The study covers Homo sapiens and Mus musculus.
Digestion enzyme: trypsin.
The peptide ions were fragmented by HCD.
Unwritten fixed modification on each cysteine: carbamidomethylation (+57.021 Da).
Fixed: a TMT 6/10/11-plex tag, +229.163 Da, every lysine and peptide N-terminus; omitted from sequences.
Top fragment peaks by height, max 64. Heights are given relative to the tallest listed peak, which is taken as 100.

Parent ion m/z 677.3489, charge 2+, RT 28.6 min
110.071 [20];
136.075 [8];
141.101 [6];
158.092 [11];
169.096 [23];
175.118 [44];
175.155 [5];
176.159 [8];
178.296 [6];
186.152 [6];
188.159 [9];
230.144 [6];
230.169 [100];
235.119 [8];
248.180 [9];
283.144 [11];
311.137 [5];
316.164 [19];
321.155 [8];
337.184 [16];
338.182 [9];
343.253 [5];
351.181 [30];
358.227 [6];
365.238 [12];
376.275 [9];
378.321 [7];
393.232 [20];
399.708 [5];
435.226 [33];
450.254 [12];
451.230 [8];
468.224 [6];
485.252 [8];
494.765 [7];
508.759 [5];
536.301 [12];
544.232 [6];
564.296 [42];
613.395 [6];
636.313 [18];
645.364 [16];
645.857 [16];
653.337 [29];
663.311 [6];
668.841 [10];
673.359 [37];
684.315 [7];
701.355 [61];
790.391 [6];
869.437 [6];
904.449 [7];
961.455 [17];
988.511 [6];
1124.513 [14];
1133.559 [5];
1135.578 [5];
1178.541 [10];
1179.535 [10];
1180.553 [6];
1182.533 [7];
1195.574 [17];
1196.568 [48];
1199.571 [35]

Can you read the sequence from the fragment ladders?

The precursor ion (m/z 677.3489, charge 2+) has a neutral mass of 1352.683 Da.

y ladder, read from the C-terminal end, beginning with water plus a proton (19.018):
y1 175.118: +156.100 = R
y2 338.182: +163.064 = Y
y3 485.252: +147.070 = F
y5 653.337: +168.085 = a gap consistent with A + P
y6 790.391: +137.054 = H
y7 904.449: +114.058 = N
y8 961.455: +57.006 = G
Interval from the last y ion to the full peptide (MH+): 392.24 = Y with the terminal +229.16

With a proton (1.007) as the starting point, the b ladder from the N-terminus reads:
b1 393.232: +392.225 = Y with the terminal +229.16
b2 450.254: +57.022 = G
b3 564.296: +114.042 = N
b4 701.355: +137.059 = H
b6 869.437: +168.082 = a gap consistent with A + P
MH+ - H2O - last b ion: 466.24 = an open gap

Reading, N- to C-terminus: YGNH<168.082>FYR (unresolved stretches are given as masses).

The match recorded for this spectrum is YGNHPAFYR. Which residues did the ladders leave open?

PA accounts for the 168.082 gap (calc. 168.090).
The whole peptide comes to 1352.683 Da, against 1352.683 measured.

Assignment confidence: 99%
Assigned peaks: 110.071 [imm(H)] | 136.075 [imm(Y)] | 141.101 [int PA-CO] | 158.092 [y1-NH3] | 169.096 [int PA] | 175.118 [y1] | 230.169 [tag ion] | 235.119 [int HP] | 283.144 [int FY-CO] | 311.137 [int FY] | 316.164 [int PAF] | 321.155 [y2-NH3] | 338.182 [y2] | 351.181 [b4++] | 365.238 [a1] | 393.232 [b1] | 399.708 [b5++] | 435.226 [b6++] | 450.254 [b2] | 468.224 [y3-NH3] | 485.252 [y3] | 508.759 [b7++] | 536.301 [a3] | 564.296 [b3] | 636.313 [y5-NH3] | 653.337 [y5] | 668.841 [parent-NH3++] | 673.359 [a4] | 701.355 [b4] | 790.391 [y6] | 869.437 [b6] | 904.449 [y7] | 961.455 [y8]